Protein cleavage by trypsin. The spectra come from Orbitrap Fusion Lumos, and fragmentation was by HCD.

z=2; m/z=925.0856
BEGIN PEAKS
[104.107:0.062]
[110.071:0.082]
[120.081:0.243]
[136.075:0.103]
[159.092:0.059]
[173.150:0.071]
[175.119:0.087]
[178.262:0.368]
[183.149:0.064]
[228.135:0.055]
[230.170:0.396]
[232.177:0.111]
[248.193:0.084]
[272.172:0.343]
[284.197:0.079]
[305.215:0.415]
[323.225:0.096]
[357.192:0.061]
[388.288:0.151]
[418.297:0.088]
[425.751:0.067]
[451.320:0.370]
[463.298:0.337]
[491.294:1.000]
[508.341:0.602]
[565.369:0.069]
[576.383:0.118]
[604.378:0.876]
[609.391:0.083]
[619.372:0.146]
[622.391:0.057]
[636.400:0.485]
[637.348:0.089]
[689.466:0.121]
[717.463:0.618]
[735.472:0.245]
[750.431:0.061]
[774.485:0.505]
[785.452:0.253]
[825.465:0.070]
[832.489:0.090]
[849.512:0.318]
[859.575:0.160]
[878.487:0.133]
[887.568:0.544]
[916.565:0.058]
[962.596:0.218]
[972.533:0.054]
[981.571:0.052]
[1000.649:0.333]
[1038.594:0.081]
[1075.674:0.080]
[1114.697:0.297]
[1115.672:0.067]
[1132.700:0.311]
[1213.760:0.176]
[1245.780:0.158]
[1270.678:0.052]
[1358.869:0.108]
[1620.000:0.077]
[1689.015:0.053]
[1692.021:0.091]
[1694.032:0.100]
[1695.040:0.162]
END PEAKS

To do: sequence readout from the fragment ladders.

The precursor, m/z 925.0856 with charge state 2+, has neutral mass 1848.157 Da.

The y ladder begins at 19.018 (water plus a proton) and is read from the C-terminus:
y1 451.320: +432.302 = K(+304.21)
y2 508.341: +57.021 = G
y3 636.400: +128.059 = Q
y4 735.472: +99.072 = V
y5 849.512: +114.040 = N
y6 962.596: +113.084 = L/I
y7 1075.674: +113.078 = L/I
y8 1132.700: +57.026 = G
y9 1245.780: +113.080 = L/I
y10 1358.869: +113.089 = L/I
MH+ - last y ion: 490.29 = W with the terminal +304.21

b ions, from the N-terminus, starting at a proton (1.007):
b1 491.294: +490.287 = W with the terminal +304.21
b2 604.378: +113.084 = L/I
b3 717.463: +113.085 = L/I
b4 774.485: +57.022 = G
b5 887.568: +113.083 = L/I
b6 1000.649: +113.081 = L/I
b7 1114.697: +114.048 = N
b8 1213.760: +99.063 = V
From the last b ion to the whole peptide (MH+, less water): 617.39 = a stretch that the mass alone does not identify

For the matched peptide, [TMTpro]-WLLGLLNVQGK[TMTpro], the calculated mass is 1848.148 Da. The steps do not tell L from I, so the letters chosen there are not shown by the ladders.

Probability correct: 99%
Annotated peaks:
- Imm-W, 159.092
- internal-LN, 228.135
- internal-LLG, 284.197
- whole tag, 305.215
- y1, 451.320
- a1, 463.298
- b1, 491.294
- y2, 508.341
- a2, 576.383
- b2, 604.378
- y3-NH3, 619.372
- y3, 636.400
- a3, 689.466
- b3, 717.463
- y4, 735.472
- b4, 774.485
- y5-NH3, 832.489
- y5, 849.512
- a5, 859.575
- b5, 887.568
- p-NH3 2+, 916.565
- y6, 962.596
- b6, 1000.649
- y7, 1075.674
- b7, 1114.697
- y8-NH3, 1115.672
- y8, 1132.700
- b8, 1213.760
- y9, 1245.780
- y10, 1358.869